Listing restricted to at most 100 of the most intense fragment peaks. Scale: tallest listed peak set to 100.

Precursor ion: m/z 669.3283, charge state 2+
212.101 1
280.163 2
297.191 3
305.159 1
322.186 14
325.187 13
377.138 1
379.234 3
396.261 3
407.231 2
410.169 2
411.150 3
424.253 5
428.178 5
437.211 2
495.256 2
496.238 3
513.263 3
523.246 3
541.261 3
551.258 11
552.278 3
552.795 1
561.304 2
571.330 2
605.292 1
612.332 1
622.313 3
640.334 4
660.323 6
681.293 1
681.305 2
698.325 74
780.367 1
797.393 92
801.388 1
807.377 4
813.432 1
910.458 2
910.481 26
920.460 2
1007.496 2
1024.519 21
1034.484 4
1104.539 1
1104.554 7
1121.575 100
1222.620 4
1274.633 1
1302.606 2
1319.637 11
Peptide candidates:
1. DTPNIVFNDFR (0.99)
PTMs: none; Calculated monoisotopic mass: 1336.6412 Da; Precursor error: +0.7 ppm; Intensity explained: 88%; Bond coverage: 9 of 10; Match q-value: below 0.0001
Peak annotations: 322.186 = y2; 437.211 = y3; 551.258 = y4; 698.325 = y5; 797.393 = y6; 910.481 = y7; 1024.519 = y8; 1121.575 = y9; 1222.620 = y10; 428.178 = b4; 541.261 = b5; 640.334 = b6; 305.159 = y2-NH3; 681.305 = y5-NH3; 780.367 = y6-NH3; 1007.496 = y8-NH3; 1104.554 = y9-NH3; 552.278 = y9-H2O++; 410.169 = b4-H2O; 411.150 = b4-NH3; 523.246 = b5-H2O; 622.313 = b6-H2O; 513.263 = a5; 612.332 = a6; 660.323 = parent-H2O++; 212.101 = int PN; 325.187 = int PNI; 424.253 = int PNIV

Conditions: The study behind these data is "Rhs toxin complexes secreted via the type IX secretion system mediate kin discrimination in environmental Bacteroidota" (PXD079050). The biological material was derived from Chryseobacterium nematophagum. The sample: material: culture supernatant (secreted proteins); genotype: wild type; time: overnight culture; extract: TCA precipitation. Digestion was done with trypsin. The mass spectrometer was timsTOF HT.